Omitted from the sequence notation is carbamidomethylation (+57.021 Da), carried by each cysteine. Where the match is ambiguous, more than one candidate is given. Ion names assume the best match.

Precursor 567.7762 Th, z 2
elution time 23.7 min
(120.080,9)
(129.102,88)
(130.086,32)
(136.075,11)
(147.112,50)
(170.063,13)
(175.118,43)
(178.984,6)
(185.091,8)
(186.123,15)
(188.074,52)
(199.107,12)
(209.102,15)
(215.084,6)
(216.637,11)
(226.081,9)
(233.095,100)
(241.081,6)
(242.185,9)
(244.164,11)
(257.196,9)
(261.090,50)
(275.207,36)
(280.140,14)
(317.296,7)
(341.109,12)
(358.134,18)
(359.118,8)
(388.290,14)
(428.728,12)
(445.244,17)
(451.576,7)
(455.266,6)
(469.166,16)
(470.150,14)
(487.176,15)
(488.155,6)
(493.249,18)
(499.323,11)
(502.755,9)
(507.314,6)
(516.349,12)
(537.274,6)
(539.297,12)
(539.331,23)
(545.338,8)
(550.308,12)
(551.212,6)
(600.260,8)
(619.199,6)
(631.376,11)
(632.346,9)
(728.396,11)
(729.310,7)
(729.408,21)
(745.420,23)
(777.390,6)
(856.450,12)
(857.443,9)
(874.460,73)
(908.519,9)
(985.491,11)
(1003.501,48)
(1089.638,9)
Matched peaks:
129.102 y1-H2O
130.086 y1-NH3
147.112 y1
233.095 a2
242.185 internal LK
257.196 y2-H2O
261.090 b2
275.207 y2
341.109 internal END-H2O
358.134 internal NDQ
359.118 internal END
388.290 y3
428.728 y7-H2O^2+
487.176 internal ENDQ
493.249 y8-H2O^2+
499.323 y4-NH3
516.349 y4
619.199 b5
631.376 y5
728.396 y6-NH3
745.420 y6
856.450 y7-H2O
874.460 y7
985.491 y8-H2O
1003.501 y8
Peptide matches:
1. MEENDQLKK 99%
PTMs: none
Backbone bonds with an ion: 8 of 8
From protein: B-cell receptor-associated protein 31 (BCAP31, P51572)
Location: 151-159
Species: Homo sapiens

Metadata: The biological source of the sample is Homo sapiens. Sample details: clinical group: histologically normal; time: adult; material: ovary; extract: SDS-PAGE gel protein fractionation; method: gel fractionation, LTQ Orbitrap Elite; fraction: 21. Spectra were acquired by HCD fragmentation.